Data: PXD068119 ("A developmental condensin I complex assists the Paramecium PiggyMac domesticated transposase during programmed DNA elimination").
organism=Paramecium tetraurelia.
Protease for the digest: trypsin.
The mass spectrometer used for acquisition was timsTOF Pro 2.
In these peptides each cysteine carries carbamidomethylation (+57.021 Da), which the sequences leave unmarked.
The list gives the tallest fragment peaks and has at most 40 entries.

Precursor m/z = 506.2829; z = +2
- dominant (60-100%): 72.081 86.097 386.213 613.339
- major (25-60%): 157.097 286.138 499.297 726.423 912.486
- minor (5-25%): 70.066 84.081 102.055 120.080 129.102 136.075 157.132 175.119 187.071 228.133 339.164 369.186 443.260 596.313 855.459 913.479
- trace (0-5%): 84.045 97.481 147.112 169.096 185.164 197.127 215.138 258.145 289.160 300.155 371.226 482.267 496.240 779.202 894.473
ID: VGELNLPNR (prob. 99%)
Mods: none
Elemental formula: C43H74N14O14
Calculated monoisotopic mass: 1010.5509 Da
Precursor mass error: +0.3 ppm
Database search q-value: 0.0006
Peak labels: imm P 70.066 | imm V 72.081 | imm E-H2O 84.045 | imm L/I 86.097 | imm E 102.055 | a2 129.102 | b2 157.097 | y1 175.119 | internal GE 187.071 | internal LN 228.133 | a3 258.145 | b3 286.138 | y2 289.160 | internal GEL 300.155 | y3-NH3 369.186 | y3 386.213 | y4-NH3 482.267 | b5-NH3 496.240 | y4 499.297 | y5-NH3 596.313 | y5 613.339 | y6 726.423 | y7 855.459 | y8-H2O 894.473 | y8 912.486